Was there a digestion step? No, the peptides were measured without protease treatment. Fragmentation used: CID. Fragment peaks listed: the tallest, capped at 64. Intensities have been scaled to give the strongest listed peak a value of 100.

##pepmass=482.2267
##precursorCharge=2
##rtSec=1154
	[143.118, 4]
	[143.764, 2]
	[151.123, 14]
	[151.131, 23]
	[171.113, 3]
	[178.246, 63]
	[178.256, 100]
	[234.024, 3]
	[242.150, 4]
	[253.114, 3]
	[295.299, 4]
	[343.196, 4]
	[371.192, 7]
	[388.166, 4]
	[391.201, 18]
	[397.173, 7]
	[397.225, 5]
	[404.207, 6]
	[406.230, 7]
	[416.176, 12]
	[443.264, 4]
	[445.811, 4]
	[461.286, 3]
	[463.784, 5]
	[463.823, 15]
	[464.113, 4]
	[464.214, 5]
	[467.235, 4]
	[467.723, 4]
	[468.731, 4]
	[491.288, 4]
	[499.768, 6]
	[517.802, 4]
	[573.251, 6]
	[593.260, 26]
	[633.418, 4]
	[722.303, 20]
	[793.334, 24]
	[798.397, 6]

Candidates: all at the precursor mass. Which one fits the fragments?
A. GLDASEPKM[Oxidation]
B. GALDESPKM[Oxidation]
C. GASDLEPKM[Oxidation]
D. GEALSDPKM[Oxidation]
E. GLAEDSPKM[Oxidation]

Choice E, GLAEDSPKM[Oxidation]. Matching b and y ions: 6 for A, 5 for B, 3 for C, 5 for D and 10 for E.

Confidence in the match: 0.99
Peak assignments: a2 143.118, b2 171.113, b3 242.150, a4 343.196, b4 371.192, y7-H2O^2 388.166, y3 391.201, y7^2 397.173, b6 573.251, y5 593.260, y6 722.303, y7 793.334, b8 798.397